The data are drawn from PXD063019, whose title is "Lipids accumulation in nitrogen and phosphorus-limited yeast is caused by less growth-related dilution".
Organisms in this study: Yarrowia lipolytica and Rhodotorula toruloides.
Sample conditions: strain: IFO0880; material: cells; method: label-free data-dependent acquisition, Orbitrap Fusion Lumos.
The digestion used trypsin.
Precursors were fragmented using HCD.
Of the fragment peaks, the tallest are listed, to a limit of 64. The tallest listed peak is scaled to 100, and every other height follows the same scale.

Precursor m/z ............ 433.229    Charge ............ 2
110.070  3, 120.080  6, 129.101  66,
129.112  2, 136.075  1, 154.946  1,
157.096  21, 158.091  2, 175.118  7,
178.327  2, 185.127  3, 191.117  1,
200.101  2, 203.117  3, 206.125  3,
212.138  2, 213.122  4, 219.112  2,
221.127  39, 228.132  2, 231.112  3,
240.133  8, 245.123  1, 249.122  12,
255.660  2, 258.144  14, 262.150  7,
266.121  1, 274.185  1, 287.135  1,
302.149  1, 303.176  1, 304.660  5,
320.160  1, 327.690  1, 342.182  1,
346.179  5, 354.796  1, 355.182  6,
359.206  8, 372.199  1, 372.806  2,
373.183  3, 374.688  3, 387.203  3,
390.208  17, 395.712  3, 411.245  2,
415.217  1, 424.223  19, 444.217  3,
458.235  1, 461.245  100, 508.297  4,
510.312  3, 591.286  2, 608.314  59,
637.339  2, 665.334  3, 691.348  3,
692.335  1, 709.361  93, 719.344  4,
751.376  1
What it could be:
- GVTFAQSR: very high, 99%
Elemental formula: C37H60N12O12 | Bonds covered: 6 of 7 | Neutral mass: 864.443 Da | Order not fixed by the main ion series: G1-V2
Assignments: y4 = 461.245; y6 = 709.361; a2 = 129.101; y5 = 608.314; int. TF-CO = 221.127; b2 = 157.096; p-H2O++ = 424.223; y3 = 390.208; b3 = 258.144; int. TF = 249.122; b3-H2O = 240.133; y1 = 175.118; y2 = 262.150; imm(F) = 120.080; y6++ = 355.182; y5++ = 304.660; y6-H2O++ = 346.179; b4-H2O = 387.203; y7-H2O++ = 395.712; int. TF-H2O = 231.112; y3-NH3 = 373.183; y4-NH3 = 444.217; y1-NH3 = 158.091; int. AQ = 200.101; imm(R) = 129.112; int. FA = 219.112; y5-NH3 = 591.286; int. FA-CO = 191.117; int. TFA-H2O = 302.149; y2-NH3 = 245.123; y3-H2O = 372.199; b5-H2O = 458.235; int. TFA = 320.160; y6-NH3 = 692.335; int. AQS = 287.135